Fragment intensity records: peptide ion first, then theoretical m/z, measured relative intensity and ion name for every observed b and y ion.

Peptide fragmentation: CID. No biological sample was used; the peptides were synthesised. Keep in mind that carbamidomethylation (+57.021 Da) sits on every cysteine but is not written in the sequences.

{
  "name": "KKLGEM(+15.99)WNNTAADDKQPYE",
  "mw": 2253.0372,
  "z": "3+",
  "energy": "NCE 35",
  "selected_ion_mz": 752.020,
  "mz_array": [257.197, 311.124, 352.194, 370.281, 390.182, 408.177, 427.303, 445.234, 483.214, 502.255, 518.733, 536.235, 556.345, 559.277, 569.257, 609.800, 626.278, 645.319, 664.330, 680.838, 683.299, 703.381, 738.351, 776.339, 779.357, 795.865, 849.857, 859.912, 889.460, 894.384, 914.378, 923.941, 942.889, 965.421, 972.468, 999.431, 1003.503, 1036.458, 1053.999, 1063.478, 1117.546, 1137.506, 1218.594, 1251.549, 1365.592, 1475.695, 1590.722],
  "intensity_array": [18, 146, 23, 56, 12, 311, 27, 92, 19, 67, 113, 70, 100, 140, 92, 308, 54, 495, 302, 411, 21, 999, 312, 28, 202, 256, 53, 349, 124, 276, 48, 909, 31, 508, 86, 84, 33, 312, 519, 300, 57, 46, 23, 40, 5, 11, 10],
  "ann": ["b(2)", "y(2)", "b(6)²⁺", "b(3)", "y(6)²⁺", "y(3)", "b(4)", "b(7)²⁺", "y(8)²⁺", "b(8)²⁺", "y(9)²⁺", "y(4)", "b(5)", "b(9)²⁺", "y(10)²⁺", "b(10)²⁺", "y(11)²⁺", "b(11)²⁺", "y(5)", "b(12)²⁺", "y(12)²⁺", "b(6)", "b(13)²⁺", "y(13)²⁺", "y(6)", "b(14)²⁺", "y(14)²⁺", "b(15)²⁺", "b(7)", "y(7)", "y(15)²⁺", "b(16)²⁺", "y(16)²⁺", "y(8)", "b(17)²⁺", "y(17)²⁺", "b(8)", "y(9)", "b(18)²⁺", "y(18)²⁺", "b(9)", "y(10)", "b(10)", "y(11)", "y(12)", "b(13)", "b(14)"]
}

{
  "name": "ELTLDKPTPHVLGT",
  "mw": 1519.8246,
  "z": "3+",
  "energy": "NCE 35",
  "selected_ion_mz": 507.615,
  "mz_array": [177.087, 243.134, 290.171, 312.179, 344.182, 389.239, 399.224, 411.229, 449.748, 475.277, 498.274, 526.298, 532.790, 566.803, 572.293, 589.332, 616.338, 623.351, 639.856, 672.880, 696.398, 700.388, 701.390, 724.399, 797.440, 821.452, 949.547, 1064.573],
  "intensity_array": [40, 68, 9, 16, 20, 12, 6, 147, 13, 205, 101, 9, 410, 13, 15, 407, 19, 150, 999, 87, 21, 15, 200, 22, 2, 24, 1, 1],
  "ann": ["y(2)", "b(2)", "y(3)", "y(6)²⁺", "b(3)", "y(4)", "b(7)²⁺", "y(8)²⁺", "b(8)²⁺", "y(9)²⁺", "b(9)²⁺", "y(5)", "y(10)²⁺", "b(10)²⁺", "b(5)", "y(11)²⁺", "b(11)²⁺", "y(6)", "y(12)²⁺", "b(12)²⁺", "y(13)²⁺", "b(6)", "b(13)²⁺", "y(7)", "b(7)", "y(8)", "y(9)", "y(10)"]
}

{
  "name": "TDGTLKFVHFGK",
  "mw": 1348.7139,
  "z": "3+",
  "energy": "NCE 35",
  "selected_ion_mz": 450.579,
  "mz_array": [147.113, 176.105, 204.134, 217.082, 244.634, 274.103, 294.169, 308.669, 351.203, 367.703, 375.151, 382.203, 431.737, 431.750, 488.235, 488.262, 488.292, 500.267, 538.816, 567.327, 573.801, 587.330, 602.311, 616.330, 624.840, 734.398, 763.398, 862.467, 862.493, 975.577],
  "intensity_array": [4, 1, 8, 147, 27, 8, 7, 2, 55, 41, 16, 6, 62, 62, 133, 133, 133, 26, 62, 999, 11, 21, 13, 70, 249, 36, 12, 16, 16, 1],
  "ann": ["y(1)", "y(3)²⁺", "y(2)", "b(2)", "y(4)²⁺", "b(3)", "y(5)²⁺", "b(6)²⁺", "y(3)", "y(6)²⁺", "b(4)", "b(7)²⁺", "b(8)²⁺", "y(7)²⁺", "b(5)", "y(4)", "y(8)²⁺", "b(9)²⁺", "y(9)²⁺", "y(10)²⁺", "b(10)²⁺", "y(5)", "b(11)²⁺", "b(6)", "y(11)²⁺", "y(6)", "b(7)", "b(8)", "y(7)", "y(8)"]
}

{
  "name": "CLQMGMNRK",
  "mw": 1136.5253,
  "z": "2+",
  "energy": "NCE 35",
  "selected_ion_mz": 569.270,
  "mz_array": [274.122, 303.163, 303.214, 368.683, 402.181, 417.257, 432.713, 489.255, 496.217, 533.221, 548.297, 590.242, 605.319, 721.283, 736.359, 835.326, 864.418, 977.502, 991.427],
  "intensity_array": [312, 71, 71, 34, 751, 185, 224, 189, 200, 223, 415, 65, 896, 66, 999, 49, 944, 22, 139],
  "ann": ["b(2)", "y(5)²⁺", "y(2)", "y(6)²⁺", "b(3)", "y(3)", "y(7)²⁺", "y(8)²⁺", "b(8)²⁺", "b(4)", "y(4)", "b(5)", "y(5)", "b(6)", "y(6)", "b(7)", "y(7)", "y(8)", "b(8)"]
}

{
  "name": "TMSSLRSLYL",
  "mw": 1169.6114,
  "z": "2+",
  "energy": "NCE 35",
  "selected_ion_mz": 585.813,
  "mz_array": [233.095, 295.165, 320.127, 326.195, 382.192, 407.159, 408.249, 426.253, 438.734, 469.769, 495.281, 520.244, 520.266, 535.289, 651.382, 676.345, 763.377, 764.466, 851.499, 876.461, 938.531, 1039.524, 1069.571],
  "intensity_array": [185, 729, 31, 3, 1, 14, 27, 6, 33, 62, 82, 884, 884, 19, 179, 162, 55, 90, 101, 999, 782, 221, 5],
  "ann": ["b(2)", "y(2)", "b(3)", "y(5)²⁺", "b(7)²⁺", "b(4)", "y(3)", "y(7)²⁺", "b(8)²⁺", "y(8)²⁺", "y(4)", "b(5)", "b(9)²⁺", "y(9)²⁺", "y(5)", "b(6)", "b(7)", "y(6)", "y(7)", "b(8)", "y(8)", "b(9)", "y(9)"]
}

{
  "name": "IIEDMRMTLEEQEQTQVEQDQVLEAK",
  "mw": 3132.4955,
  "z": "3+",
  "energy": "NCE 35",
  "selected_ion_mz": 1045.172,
  "mz_array": [344.205, 347.193, 356.218, 445.217, 460.277, 465.748, 471.245, 530.269, 552.283, 559.345, 579.804, 602.285, 643.833, 681.326, 687.404, 694.357, 745.355, 758.386, 758.387, 802.430, 809.876, 873.906, 886.937, 889.427, 924.429, 930.489, 951.458, 988.459, 990.475, 1015.979, 1037.993, 1059.532, 1072.521, 1102.514, 1103.559, 1158.600, 1166.543, 1188.565, 1224.057, 1232.601, 1266.616, 1286.659, 1337.620, 1361.644, 1387.706, 1389.650, 1394.162, 1454.171, 1458.684, 1489.703, 1494.202, 1510.713, 1515.765, 1618.745, 1644.807, 1746.804, 1772.866, 1847.851, 1975.910],
  "intensity_array": [12, 154, 10, 21, 237, 5, 30, 10, 4, 138, 23, 12, 102, 14, 136, 56, 61, 175, 175, 344, 94, 133, 155, 101, 206, 417, 222, 634, 206, 281, 3, 999, 65, 195, 382, 746, 276, 24, 182, 333, 51, 240, 579, 247, 286, 87, 665, 94, 657, 157, 376, 13, 33, 118, 32, 102, 8, 35, 13],
  "ann": ["y(6)²⁺", "y(3)", "b(3)", "b(7)²⁺", "y(4)", "y(8)²⁺", "b(4)", "y(9)²⁺", "b(9)²⁺", "y(5)", "y(10)²⁺", "b(5)", "y(11)²⁺", "b(11)²⁺", "y(6)", "y(12)²⁺", "b(12)²⁺", "y(13)²⁺", "b(6)", "y(7)", "b(13)²⁺", "b(14)²⁺", "y(15)²⁺", "b(7)", "b(15)²⁺", "y(8)", "y(16)²⁺", "b(16)²⁺", "b(8)", "y(17)²⁺", "b(17)²⁺", "y(9)", "y(18)²⁺", "b(18)²⁺", "b(9)", "y(10)", "b(19)²⁺", "y(20)²⁺", "b(20)²⁺", "b(10)", "y(21)²⁺", "y(11)", "b(22)²⁺", "b(11)", "y(12)", "y(23)²⁺", "b(23)²⁺", "y(24)²⁺", "b(24)²⁺", "b(12)", "b(25)²⁺", "y(25)²⁺", "y(13)", "b(13)", "y(14)", "b(14)", "y(15)", "b(15)", "b(16)"]
}

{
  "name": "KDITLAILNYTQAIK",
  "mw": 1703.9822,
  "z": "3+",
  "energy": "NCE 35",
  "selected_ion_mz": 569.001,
  "mz_array": [166.121, 230.150, 244.129, 260.197, 280.674, 286.176, 321.695, 331.234, 357.213, 362.205, 378.237, 419.227, 434.779, 458.261, 459.293, 475.769, 491.800, 532.311, 560.340, 571.345, 573.332, 623.856, 624.372, 642.382, 674.895, 687.885, 723.404, 731.437, 755.466, 779.946, 837.446, 868.550, 950.531, 982.593, 1063.615, 1134.652, 1145.656, 1246.704, 1247.736, 1445.800],
  "intensity_array": [1, 1, 5, 13, 2, 2, 5, 21, 10, 13, 35, 31, 141, 12, 34, 98, 51, 29, 128, 1, 1, 16, 18, 104, 4, 33, 361, 5, 229, 999, 175, 37, 29, 18, 2, 1, 1, 1, 1, 2],
  "ann": ["y(3)²⁺", "y(4)²⁺", "b(2)", "y(2)", "y(5)²⁺", "b(5)²⁺", "b(6)²⁺", "y(3)", "b(3)", "y(6)²⁺", "b(7)²⁺", "y(7)²⁺", "b(8)²⁺", "b(4)", "y(4)", "y(8)²⁺", "b(9)²⁺", "y(9)²⁺", "y(5)", "b(5)", "b(10)²⁺", "b(11)²⁺", "y(11)²⁺", "b(6)", "y(12)²⁺", "b(12)²⁺", "y(6)", "y(13)²⁺", "b(7)", "b(14)²⁺", "y(7)", "b(8)", "y(8)", "b(9)", "y(9)", "y(10)", "b(10)", "b(11)", "y(11)", "b(13)"]
}

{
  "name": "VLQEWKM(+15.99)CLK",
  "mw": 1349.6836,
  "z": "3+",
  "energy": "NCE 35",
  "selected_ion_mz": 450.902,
  "mz_array": [147.113, 210.617, 213.160, 260.197, 284.135, 341.218, 348.183, 392.721, 420.228, 441.222, 466.239, 470.261, 505.744, 546.254, 567.263, 602.796, 626.315, 656.340, 695.358, 784.435, 881.437, 1010.480, 1091.501],
  "intensity_array": [5, 1, 215, 5, 3, 26, 18, 26, 10, 217, 2, 29, 79, 15, 28, 6, 999, 9, 4, 2, 8, 3, 1],
  "ann": ["y(1)", "y(3)²⁺", "b(2)", "y(2)", "y(4)²⁺", "b(3)", "y(5)²⁺", "b(6)²⁺", "y(3)", "y(6)²⁺", "b(7)²⁺", "b(4)", "y(7)²⁺", "b(8)²⁺", "y(4)", "b(9)²⁺", "y(9)²⁺", "b(5)", "y(5)", "b(6)", "y(6)", "y(7)", "b(8)"]
}

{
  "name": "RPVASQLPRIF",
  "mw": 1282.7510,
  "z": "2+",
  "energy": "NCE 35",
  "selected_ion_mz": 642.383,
  "mz_array": [254.161, 256.153, 279.170, 320.182, 323.208, 353.230, 376.724, 387.237, 424.267, 425.251, 430.753, 435.271, 466.272, 503.301, 511.299, 532.324, 559.843, 564.332, 645.408, 752.441, 773.467, 849.494, 860.499, 931.536, 1005.595, 1030.604, 1118.679, 1127.657],
  "intensity_array": [28, 4, 22, 7, 5, 14, 16, 338, 25, 27, 23, 15, 10, 898, 28, 104, 999, 41, 16, 416, 26, 52, 80, 99, 5, 52, 45, 365],
  "ann": ["b(2)", "b(5)²⁺", "y(2)", "b(6)²⁺", "y(5)²⁺", "b(3)", "b(7)²⁺", "y(6)²⁺", "b(4)", "b(8)²⁺", "y(7)²⁺", "y(3)", "y(8)²⁺", "b(9)²⁺", "b(5)", "y(4)", "b(10)²⁺", "y(10)²⁺", "y(5)", "b(7)", "y(6)", "b(8)", "y(7)", "y(8)", "b(9)", "y(9)", "b(10)", "y(10)"]
}

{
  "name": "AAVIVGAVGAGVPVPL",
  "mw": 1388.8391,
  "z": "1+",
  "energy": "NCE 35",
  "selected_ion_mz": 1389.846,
  "mz_array": [425.276, 454.302, 511.324, 524.344, 581.366, 582.361, 652.403, 681.429, 709.424, 738.451, 808.493, 809.488, 866.509, 879.530, 936.551, 965.578, 1035.620, 1062.631, 1148.704, 1161.699, 1247.772, 1258.752, 1318.809],
  "intensity_array": [4, 3, 10, 2, 2, 43, 5, 80, 36, 102, 14, 168, 488, 3, 14, 999, 7, 47, 4, 258, 1, 7, 1],
  "ann": ["y(4)", "b(5)", "b(6)", "y(5)", "y(6)", "b(7)", "y(7)", "b(8)", "y(8)", "b(9)", "y(9)", "b(10)", "b(11)", "y(10)", "y(11)", "b(12)", "y(12)", "b(13)", "y(13)", "b(14)", "y(14)", "b(15)", "y(15)"]
}